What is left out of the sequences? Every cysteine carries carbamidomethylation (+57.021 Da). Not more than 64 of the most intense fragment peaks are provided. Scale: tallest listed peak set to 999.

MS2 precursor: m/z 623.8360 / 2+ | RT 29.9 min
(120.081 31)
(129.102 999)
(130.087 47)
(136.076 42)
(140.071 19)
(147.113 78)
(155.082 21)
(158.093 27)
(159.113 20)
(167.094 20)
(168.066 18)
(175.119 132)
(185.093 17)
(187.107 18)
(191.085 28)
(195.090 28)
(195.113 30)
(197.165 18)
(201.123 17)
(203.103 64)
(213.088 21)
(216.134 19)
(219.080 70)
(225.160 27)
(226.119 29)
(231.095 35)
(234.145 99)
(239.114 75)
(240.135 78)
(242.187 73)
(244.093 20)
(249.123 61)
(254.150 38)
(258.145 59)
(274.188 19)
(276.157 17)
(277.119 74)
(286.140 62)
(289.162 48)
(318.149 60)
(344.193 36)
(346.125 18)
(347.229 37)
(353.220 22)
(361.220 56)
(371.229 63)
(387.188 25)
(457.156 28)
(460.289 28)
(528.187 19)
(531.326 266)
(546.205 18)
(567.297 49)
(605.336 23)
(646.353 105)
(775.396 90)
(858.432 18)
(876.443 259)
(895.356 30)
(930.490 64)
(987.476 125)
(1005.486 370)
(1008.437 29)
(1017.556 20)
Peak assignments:
- 158.09: y1-NH3
- 175.12: y1
- 225.16: b2-NH3
- 240.14: int(AVS-H2O)
- 242.19: b2
- 258.15: int(AVS)
- 274.19: y2
- 286.14: int(DAV)
- 344.19: y3-NH3
- 346.13: int(TED)
- 353.22: b3-H2O
- 361.22: y3
- 371.23: b3
- 460.29: y4
- 531.33: y5
- 567.30: y10++
- 646.35: y6
- 775.40: y7
- 858.43: y8-H2O
- 876.44: y8
- 987.48: y9-H2O
- 1005.49: y9
Putative peptide: LKETEDAVSVR
Match probability: 0.99
Competing matches: none
Molecular formula: C52H91N15O20; Theoretical neutral mass: 1245.6565 Da; Mass error: +0.8 ppm; Intensity explained: 44%; Backbone bonds with an ion: 10 of 10; Taxon: Treponema denticola; Precursor neutral mass: 1245.657 Da

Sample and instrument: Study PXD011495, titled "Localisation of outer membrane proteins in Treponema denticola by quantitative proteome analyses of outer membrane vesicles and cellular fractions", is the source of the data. Organism: Treponema denticola ATCC 35405. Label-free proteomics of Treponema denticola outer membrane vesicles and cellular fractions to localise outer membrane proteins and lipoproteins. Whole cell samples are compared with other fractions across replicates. Conditions of this sample: strain: ATCC 35405. Digestion: trypsin. The mass spectrometer used was Q Exactive, with HCD as the fragmentation method.